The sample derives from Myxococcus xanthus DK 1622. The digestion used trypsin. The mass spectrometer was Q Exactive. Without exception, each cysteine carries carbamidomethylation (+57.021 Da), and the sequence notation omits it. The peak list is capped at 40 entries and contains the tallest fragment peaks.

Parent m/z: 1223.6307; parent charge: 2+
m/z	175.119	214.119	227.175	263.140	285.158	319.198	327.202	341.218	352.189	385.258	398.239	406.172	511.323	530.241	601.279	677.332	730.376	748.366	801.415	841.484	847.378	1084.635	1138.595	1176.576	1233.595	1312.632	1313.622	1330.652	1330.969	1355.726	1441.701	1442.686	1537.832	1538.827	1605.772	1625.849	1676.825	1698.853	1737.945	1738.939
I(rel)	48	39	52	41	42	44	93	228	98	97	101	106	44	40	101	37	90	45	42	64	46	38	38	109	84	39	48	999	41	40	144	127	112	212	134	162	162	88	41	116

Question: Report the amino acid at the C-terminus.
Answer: Lysine, written K.

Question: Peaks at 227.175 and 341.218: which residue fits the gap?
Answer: Gap of 114.043 observed, consistent with residue mass 114.043 for asparagine (N).

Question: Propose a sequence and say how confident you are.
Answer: ILNVASTAAFQPGPFMATYFATK
P(correct): 99%

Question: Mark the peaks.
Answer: internal NV = 214.119; b2 = 227.175; internal NVA = 285.158; y3 = 319.198; internal LNV = 327.202; b3 = 341.218; internal LNVA = 398.239; b5 = 511.323; internal PGPFM = 530.241; internal PGPFMA = 601.279; y6 = 730.376; y7 = 801.415; b9 = 841.484; y10 = 1176.576; y11 = 1233.595; y12-H2O = 1312.632; y12-NH3 = 1313.622; y12 = 1330.652; y14 = 1605.772; y15 = 1676.825; b17-H2O = 1698.853

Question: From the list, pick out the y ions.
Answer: y3, y6, y7, y10, y11, y12, y14 and y15.

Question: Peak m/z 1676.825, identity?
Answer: m/z 1676.825 is y15: the last 15 residues (AFQPGPFMATYFATK), charge 1+.